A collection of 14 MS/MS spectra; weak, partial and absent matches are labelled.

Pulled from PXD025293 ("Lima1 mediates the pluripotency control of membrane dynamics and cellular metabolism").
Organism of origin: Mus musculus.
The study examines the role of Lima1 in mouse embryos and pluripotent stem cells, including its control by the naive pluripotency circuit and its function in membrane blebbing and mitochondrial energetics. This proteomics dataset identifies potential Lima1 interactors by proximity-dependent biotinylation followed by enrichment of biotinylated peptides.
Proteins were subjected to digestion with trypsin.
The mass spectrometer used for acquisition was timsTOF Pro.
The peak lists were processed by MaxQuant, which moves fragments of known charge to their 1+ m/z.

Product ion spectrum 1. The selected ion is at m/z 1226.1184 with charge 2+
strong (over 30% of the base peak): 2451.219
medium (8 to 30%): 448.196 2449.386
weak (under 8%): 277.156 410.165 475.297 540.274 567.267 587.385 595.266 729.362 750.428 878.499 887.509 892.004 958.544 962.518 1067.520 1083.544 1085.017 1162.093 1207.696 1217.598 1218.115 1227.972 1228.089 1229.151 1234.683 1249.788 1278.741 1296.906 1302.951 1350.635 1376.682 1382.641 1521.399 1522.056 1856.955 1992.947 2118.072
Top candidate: FWNFPGIFGNQQQHYLDVIK
Confidence: probable
Alternative assignments: none found
From protein: Importin-5 (Ipo5, Q8BKC5)
Precursor neutral mass: 2450.222 Da
Peptide ends: one end was not made by the enzyme
Annotation: b3 448.20; a4 567.27; y5 587.39; b4 595.27; y6 750.43; y7 887.51; parent-17^2 1217.60; y16 1856.96; y18 2118.07; parent 2451.22

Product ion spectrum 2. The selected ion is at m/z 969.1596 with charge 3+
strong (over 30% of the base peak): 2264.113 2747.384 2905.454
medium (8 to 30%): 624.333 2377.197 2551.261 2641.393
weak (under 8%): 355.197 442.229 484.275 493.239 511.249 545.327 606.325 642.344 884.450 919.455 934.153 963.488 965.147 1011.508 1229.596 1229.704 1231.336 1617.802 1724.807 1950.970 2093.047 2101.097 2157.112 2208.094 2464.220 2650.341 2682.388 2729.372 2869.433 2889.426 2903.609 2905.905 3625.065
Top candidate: SAPVSSIGNAALLC(+57.02)P(+15.99)HGGLM(+15.99)FTFPSLTK
Confidence: outside chance
Alternative assignments: SAPVSSIGNAALLC(+57.02)PH(+15.99)GGLM(+15.99)FTFPSLTK - outside chance
The site of the modification is ambiguous.
Precursor neutral mass: 2904.457 Da
Annotation for the leading candidate: b4 355.20; b5 442.23; PVSSI internal 484.28; b6-18 511.25; y5 545.33; b7-18 624.33; b7 642.34; b10 884.45; y16^2 919.46; parent-17^3 963.49; y18^2 1011.51; b24^2 1229.60; y15 1724.81; y17 1950.97; y19 2093.05; y21 2264.11; y22 2377.20; y23 2464.22; y24 2551.26; y25 2650.34; y26-18 2729.37; y26 2747.38; parent 2905.45

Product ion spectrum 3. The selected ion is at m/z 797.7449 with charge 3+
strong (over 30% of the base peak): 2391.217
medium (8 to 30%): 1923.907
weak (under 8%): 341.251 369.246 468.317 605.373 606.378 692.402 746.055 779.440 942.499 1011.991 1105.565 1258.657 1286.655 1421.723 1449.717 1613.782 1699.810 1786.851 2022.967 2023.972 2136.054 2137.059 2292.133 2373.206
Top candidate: VGVLVHSGQASGGHYYSYIIQR
Confidence: probable
Alternative assignments: none found
From protein: Ubiquitin carboxyl-terminal hydrolase 9X (Usp9x, P70398)
Precursor neutral mass: 2390.213 Da
Peptide ends: one end was not made by the enzyme
Annotation: a4 341.25; b4 369.25; b5 468.32; b6 605.37; b7 692.40; y6 779.44; y7 942.50; y18^2 1011.99; y8 1105.57; a14 1258.66; b14 1286.66; a15 1421.72; b15 1449.72; b17 1699.81; y16 1786.85; y17 1923.91; y18 2022.97; y19 2136.05; y19 13C 2137.06; y21 2292.13; parent 2391.22

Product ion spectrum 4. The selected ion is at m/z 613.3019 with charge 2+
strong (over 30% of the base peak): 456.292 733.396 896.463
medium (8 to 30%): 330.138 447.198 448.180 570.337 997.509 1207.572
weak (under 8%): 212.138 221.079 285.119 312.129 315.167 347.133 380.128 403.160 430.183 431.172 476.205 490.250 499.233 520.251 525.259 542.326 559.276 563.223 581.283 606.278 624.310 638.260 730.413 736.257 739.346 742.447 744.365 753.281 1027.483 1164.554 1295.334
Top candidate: unassigned
Precursor neutral mass: 1224.589 Da

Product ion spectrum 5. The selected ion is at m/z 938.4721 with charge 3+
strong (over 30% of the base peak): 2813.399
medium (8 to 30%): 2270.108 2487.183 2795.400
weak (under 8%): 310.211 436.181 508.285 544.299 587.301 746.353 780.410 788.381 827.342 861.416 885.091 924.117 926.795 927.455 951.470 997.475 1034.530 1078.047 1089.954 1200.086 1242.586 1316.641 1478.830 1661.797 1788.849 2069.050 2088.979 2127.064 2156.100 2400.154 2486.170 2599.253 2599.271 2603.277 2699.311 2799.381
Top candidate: LTLSEDSPYETLHSFISNAVAPFFK
Confidence: probable
Alternative assignments: none found
From protein: Cytoplasmic dynein 1 heavy chain 1 (Dync1h1, Q9JHU4)
Precursor neutral mass: 2812.394 Da
Peptide ends: one end was not made by the enzyme
Annotation: b3-18 310.21; b5 544.30; b7 746.35; y18^2 1034.53; y19^2 1078.05; y21^2 1200.09; b19-17 2088.98; y20 2270.11; y22 2486.17; y23 2599.27; parent 2813.40

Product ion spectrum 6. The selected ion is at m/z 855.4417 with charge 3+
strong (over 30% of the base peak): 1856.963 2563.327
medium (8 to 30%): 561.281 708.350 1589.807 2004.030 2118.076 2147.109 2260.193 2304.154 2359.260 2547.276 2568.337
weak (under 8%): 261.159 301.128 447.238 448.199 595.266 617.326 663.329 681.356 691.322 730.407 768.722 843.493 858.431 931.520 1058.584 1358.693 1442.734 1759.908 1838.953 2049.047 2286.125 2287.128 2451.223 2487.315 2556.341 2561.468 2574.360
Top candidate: IFWNFPGIFGNQQQHYLDVIK
Confidence: probable
Alternative assignments: none found
From protein: Importin-5 (Ipo5, Q8BKC5)
Precursor neutral mass: 2563.303 Da
Peptide ends: one end was not made by the enzyme
Annotation: b2 261.16; WN internal 301.13; b3 447.24; FWN internal 448.20; b4 561.28; FWNF internal 595.27; b5-17 691.32; b5 708.35; y19^3 768.72; y12 1442.73; y13 1589.81; y15 1759.91; y16-18 1838.95; y16 1856.96; y17 2004.03; y18 2118.08; y19-18 2286.13; y19-18 13C 2287.13; y19 2304.15; y20 2451.22

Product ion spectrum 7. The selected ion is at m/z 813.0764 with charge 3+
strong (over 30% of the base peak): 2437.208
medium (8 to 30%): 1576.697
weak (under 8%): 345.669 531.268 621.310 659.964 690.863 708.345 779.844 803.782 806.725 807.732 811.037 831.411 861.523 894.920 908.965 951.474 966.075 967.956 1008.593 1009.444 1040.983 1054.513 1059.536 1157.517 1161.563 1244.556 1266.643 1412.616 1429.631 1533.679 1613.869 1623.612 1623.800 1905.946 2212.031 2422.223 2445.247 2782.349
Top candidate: RPETHSPGM(+15.99)FSWFPIFFPIK
Confidence: uncertain
Alternative assignments: RPETHSP(+15.99)GMFSWFPIFFPIK - outside chance
The site of the modification is ambiguous.
From protein: Protein arginine N-methyltransferase 5 (Prmt5, Q8CIG8)
Precursor neutral mass: 2436.207 Da
Annotation for the leading candidate: b6-18^2 345.67; b5 621.31; b6 708.35; b13-18^2 779.84; y7 861.52; y15^2 908.97; y8 1008.59; b9 1009.44; b17^2 1040.98; b12-17 1412.62; b12 1429.63; b13 1576.70; parent 2437.21

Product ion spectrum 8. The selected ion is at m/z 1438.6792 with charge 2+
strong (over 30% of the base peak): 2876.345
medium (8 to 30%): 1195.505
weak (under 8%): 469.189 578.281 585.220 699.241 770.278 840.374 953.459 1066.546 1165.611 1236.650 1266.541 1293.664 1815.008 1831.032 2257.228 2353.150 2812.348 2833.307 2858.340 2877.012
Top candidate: YAETLFDILVAGGM(+15.99)LAPGGTLADDM(+31.99)MR
Confidence: outside chance
Alternative assignments: YAETLFDILVAGGM(+15.99)LAPGGTLADDMM(+31.99)R - outside chance
The site of the modification is ambiguous.
Precursor neutral mass: 2875.344 Da
Annotation for the leading candidate: y3 469.19; b5 578.28; y5 699.24; y6 770.28; b7 840.37; b8 953.46; b9 1066.55; b10 1165.61; y11 1195.51; b11 1236.65; y12 1266.54; b12 1293.66; parent 2876.35

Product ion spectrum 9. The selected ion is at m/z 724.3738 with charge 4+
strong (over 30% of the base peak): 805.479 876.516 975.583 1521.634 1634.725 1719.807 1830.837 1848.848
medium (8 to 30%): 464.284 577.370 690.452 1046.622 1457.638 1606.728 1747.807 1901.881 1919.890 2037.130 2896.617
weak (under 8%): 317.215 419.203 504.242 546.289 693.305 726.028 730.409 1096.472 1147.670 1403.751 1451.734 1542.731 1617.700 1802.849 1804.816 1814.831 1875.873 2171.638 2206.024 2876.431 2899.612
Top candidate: RFDHM(+15.99)QQHSGQH(+15.99)LITAVADLLFGLK
Confidence: uncertain
Alternative assignments: none found
Precursor neutral mass: 2893.466 Da
Annotation: y3 317.22; b3 419.20; y4 464.28; y5 577.37; y6 690.45; y7 805.48; y8 876.52; y9 975.58; y10 1046.62; b8 1096.47; y11 1147.67; b12-64 1457.64; b12 1521.63; a13 1606.73; b13-17 1617.70; b13 1634.73; a14 1719.81; b14 1747.81; b15-18 1830.84; b15 1848.85; b16-18 1901.88; b16 1919.89

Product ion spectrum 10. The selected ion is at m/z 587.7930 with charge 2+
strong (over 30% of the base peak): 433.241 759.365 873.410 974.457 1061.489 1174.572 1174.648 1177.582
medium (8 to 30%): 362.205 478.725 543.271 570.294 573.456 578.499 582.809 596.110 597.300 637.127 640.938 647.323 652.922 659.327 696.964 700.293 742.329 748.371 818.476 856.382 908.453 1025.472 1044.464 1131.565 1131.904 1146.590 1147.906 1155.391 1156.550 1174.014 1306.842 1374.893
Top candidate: ISTNYYASQK
Confidence: secure
Alternative assignments: none found
From protein: Endoplasmin (Hsp90b1, P08113)
Precursor neutral mass: 1173.571 Da
Peptide ends: one end was not made by the enzyme
Annotation: y3 362.21; y4 433.24; y8-18^2 478.73; y6 759.37; y7-17 856.38; y7 873.41; y8 974.46; y9-17 1044.46; y9 1061.49; parent 1174.57

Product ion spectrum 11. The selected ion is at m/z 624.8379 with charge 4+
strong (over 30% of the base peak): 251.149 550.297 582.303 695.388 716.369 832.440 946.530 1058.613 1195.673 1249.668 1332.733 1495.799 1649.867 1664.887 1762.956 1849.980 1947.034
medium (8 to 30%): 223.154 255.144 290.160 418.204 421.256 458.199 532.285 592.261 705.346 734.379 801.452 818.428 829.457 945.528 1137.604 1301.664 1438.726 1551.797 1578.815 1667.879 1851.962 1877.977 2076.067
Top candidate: HIGIEPSLAT(-18.01)YHHIIHLFYPR
Confidence: favoured
Alternative assignments: HIGIEPS(-18.01)LATYHHIIHLFYPR - outside chance
The site of the modification is ambiguous.
From protein: Small ribosomal subunit protein mS39 (Ptcd3, Q14C51)
Precursor neutral mass: 2495.322 Da
Annotation for the leading candidate: a2 223.15; b2 251.15; y2-17 255.14; b3-18 290.16; y3-17 418.20; b4 421.26; b5-18 532.29; b5 550.30; y4 582.30; y5 695.39; b7-18 716.37; b7 734.38; b8-18 829.46; y6 832.44; y7 945.53; y7 13C 946.53; y8 1058.61; y9 1195.67; b12 1301.66; y10 1332.73; b13 1438.73; y11 1495.80; b14 1551.80; y12 1578.82; y13 1649.87; b15 1664.89; y14 1762.96; y15 1849.98; y16 1947.03; y17 2076.07

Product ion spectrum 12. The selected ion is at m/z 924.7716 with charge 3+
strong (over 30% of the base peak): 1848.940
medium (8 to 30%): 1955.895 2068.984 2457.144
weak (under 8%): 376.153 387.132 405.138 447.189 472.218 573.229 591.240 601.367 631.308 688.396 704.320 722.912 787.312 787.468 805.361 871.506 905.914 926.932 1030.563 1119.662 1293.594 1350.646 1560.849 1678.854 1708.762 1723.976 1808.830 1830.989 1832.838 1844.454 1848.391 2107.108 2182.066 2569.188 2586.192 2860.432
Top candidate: SVEGW(+31.99)ILFVTGVHEEATEEDIHDK
Confidence: uncertain
Alternative assignments: none found
Precursor neutral mass: 2771.293 Da
Annotation: EGW(+31.99)-18 internal 387.13; EGW(+31.99) internal 405.14; b5-18 573.23; b5 591.24; b6 704.32; y22^2 1293.59; y16 1808.83; y17 1955.90; y18 2068.98; y19 2182.07; y21 2457.14; y22-17 2569.19; y22 2586.19

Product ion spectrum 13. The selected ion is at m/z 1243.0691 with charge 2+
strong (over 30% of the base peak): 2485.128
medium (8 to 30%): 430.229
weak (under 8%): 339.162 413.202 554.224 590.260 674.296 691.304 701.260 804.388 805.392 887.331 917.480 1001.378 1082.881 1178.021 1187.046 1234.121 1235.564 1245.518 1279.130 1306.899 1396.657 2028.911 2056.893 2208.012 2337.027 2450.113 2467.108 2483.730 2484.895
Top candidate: NYEFM(+15.99)WNPHLGYILTC(+57.02)PSNL
Confidence: secure
Alternative assignments: none found
From protein: Creatine kinase B-type (Ckb, Q04447)
Precursor neutral mass: 2484.124 Da
Peptide ends: one end was not made by the enzyme
Annotation: y4-17 413.20; y4 430.23; b4 554.22; y5 590.26; y6 691.30; b5 701.26; y7 804.39; b6 887.33; y8 917.48; b7 1001.38; y18 2208.01; b19-17 2337.03; parent 2485.13

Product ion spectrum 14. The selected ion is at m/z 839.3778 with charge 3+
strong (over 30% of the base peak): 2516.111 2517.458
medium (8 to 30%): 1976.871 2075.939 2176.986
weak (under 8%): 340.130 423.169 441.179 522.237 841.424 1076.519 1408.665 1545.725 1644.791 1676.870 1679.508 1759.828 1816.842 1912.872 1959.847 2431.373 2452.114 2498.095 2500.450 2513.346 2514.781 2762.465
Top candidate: C(+39.99)PVTVC(+57.02)GDVHGQFHDLM(+15.99)ELFR
Confidence: outside chance
Alternative assignments: none found
Precursor neutral mass: 2515.112 Da
Annotation: b3 340.13; b4-18 423.17; b4 441.18; b5-18 522.24; y8 1076.52; y11 1408.67; y12 1545.73; y13 1644.79; y14 1759.83; y15 1816.84; y16-64 1912.87; y16-17 1959.85; y16 1976.87; y17 2075.94; y18 2176.99; parent 2516.11